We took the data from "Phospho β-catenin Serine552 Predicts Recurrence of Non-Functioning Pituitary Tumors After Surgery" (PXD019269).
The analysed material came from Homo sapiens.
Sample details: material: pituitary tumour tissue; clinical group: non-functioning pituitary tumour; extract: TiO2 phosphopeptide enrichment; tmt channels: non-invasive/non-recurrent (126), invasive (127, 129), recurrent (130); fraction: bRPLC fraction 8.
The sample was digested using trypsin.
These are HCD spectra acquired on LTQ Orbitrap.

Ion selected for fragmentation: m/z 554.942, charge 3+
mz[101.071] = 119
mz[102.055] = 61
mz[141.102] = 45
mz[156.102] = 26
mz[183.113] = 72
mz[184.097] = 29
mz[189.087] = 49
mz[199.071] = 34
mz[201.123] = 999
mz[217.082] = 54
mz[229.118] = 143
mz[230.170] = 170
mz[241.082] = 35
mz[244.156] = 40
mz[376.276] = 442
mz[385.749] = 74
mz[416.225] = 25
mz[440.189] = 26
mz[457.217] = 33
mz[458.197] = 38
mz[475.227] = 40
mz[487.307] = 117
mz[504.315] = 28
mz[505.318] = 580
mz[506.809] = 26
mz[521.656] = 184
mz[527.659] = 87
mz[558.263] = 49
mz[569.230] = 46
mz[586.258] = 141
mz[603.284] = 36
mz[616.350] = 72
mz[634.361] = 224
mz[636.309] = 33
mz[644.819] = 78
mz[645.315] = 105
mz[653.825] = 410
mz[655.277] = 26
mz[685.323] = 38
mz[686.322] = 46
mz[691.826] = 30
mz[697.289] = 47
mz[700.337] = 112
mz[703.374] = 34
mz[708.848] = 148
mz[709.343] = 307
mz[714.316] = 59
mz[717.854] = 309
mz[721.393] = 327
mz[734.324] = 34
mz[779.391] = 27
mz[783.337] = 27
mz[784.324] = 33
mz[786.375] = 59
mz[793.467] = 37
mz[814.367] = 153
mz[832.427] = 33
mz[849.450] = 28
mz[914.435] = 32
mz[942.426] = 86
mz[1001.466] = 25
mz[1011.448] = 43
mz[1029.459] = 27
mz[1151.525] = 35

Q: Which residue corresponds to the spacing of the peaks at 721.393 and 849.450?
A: They sit 128.057 apart, and that matches glutamine (Q) (residue mass 128.059).

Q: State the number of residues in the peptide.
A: Length: 12 residues.

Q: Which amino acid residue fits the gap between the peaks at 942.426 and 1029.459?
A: The match is serine (S): gap 87.033, residue mass 87.032.

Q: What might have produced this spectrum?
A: {"DLQGRDEQSEEK[+229.1629]": "almost certain, 99%"}

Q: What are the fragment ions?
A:
  201.123 a2
  505.318 y2
  376.276 y1
  653.825 y9++
  721.393 y4
  717.854 y10++
  709.343 y10-NH3++
  634.361 y3
  230.170 tag ion
  814.367 b7
  708.848 y10-H2O++
  229.118 b2
  101.071 imm Q
  487.307 y2-H2O
  645.315 y9-NH3++
  942.426 b8
  644.819 y9-H2O++
  616.350 y3-H2O
  102.055 imm E
  786.375 a7
  217.082 internal SE
  189.087 internal SE-CO
  1011.448 b9-H2O
  244.156 y2-H2O++
  458.197 internal GRDE
  685.323 b6
  199.071 internal SE-H2O
  457.217 internal QGRD
  832.427 y5-NH3
  914.435 a8
  849.450 y5
  1029.459 b9
  1001.466 a9
  416.225 y5-H2O++

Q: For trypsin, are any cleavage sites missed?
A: The number of missed sites is 1: after R5.